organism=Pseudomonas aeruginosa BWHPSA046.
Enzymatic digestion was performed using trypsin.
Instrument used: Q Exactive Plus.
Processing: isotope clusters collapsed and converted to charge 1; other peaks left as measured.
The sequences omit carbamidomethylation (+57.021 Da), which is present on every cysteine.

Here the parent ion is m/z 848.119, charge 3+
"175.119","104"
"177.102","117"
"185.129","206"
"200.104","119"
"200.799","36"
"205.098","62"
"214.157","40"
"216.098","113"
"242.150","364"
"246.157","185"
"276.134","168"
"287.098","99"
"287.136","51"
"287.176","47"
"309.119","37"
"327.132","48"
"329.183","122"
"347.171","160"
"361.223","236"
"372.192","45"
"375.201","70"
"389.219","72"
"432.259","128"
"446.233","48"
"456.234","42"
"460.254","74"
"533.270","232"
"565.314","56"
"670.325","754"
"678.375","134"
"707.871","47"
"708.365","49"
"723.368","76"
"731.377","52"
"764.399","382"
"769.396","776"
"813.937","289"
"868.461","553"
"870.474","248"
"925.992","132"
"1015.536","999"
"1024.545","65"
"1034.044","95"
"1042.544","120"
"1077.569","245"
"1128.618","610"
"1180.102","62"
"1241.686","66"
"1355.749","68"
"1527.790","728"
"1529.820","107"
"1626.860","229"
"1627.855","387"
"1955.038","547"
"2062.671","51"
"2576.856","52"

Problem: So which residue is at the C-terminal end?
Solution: Arginine, symbol R.

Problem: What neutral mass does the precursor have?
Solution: 2541.335 Da, calculated as (m/z − 1.00728) × 3.

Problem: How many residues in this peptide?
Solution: 24 amino acid residues.

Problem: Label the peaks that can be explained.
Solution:
m/z 175.119: y1 +R
m/z 246.157: y2 +A
m/z 375.201: y3 +E
m/z 446.233: y4 +A
m/z 533.270: y5 +S
m/z 670.325: y6 +H
m/z 769.396: y7 +V
m/z 868.461: y8 +V
m/z 1015.536: y9 +F
m/z 1128.618: y10 +L
m/z 1241.686: y11 +L
m/z 1355.749: y12 +N
m/z 678.375: y12²⁺
m/z 764.399: y14²⁺ +GD
m/z 1626.860: y15 +V
m/z 813.937: y15²⁺
m/z 870.474: y16²⁺ +L
m/z 1955.038: y18 +SQ
m/z 1077.569: y20²⁺ +AQ
m/z 185.129: b2 +AL
m/z 242.150: b3 +G
m/z 389.219: b4 +F
m/z 460.254: b5 +A
m/z 925.992: y17-NH3²⁺
m/z 214.157: a3
m/z 361.223: a4
m/z 432.259: a5
m/z 177.102: internal GF-CO
m/z 200.104: internal AQ
m/z 205.098: internal GF
m/z 216.098: internal QS
m/z 276.134: internal GFA
m/z 287.098: internal GDN
m/z 287.136: internal AQS
m/z 329.183: internal SQL
m/z 347.171: internal FAQ
m/z 1627.855: y15 iso1

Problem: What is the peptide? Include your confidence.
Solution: ALGFAQSQLVGDNLLFVVHSAEAR
Certainty: secure

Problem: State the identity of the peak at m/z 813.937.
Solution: m/z 813.937 is assigned as y15²⁺, that is, the last 15 residues (VGDNLLFVVHSAEAR), charge 2+.

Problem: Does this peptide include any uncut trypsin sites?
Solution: There are none.

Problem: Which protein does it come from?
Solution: Acyl-CoA thioester hydrolase YbgC (ybgC, A0A069Q4V4), residues 46 to 69 (other genes whose proteins hold it: 1).

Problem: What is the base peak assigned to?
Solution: m/z 1015.536, ion y9, the last 9 residues (FVVHSAEAR), charge 1+.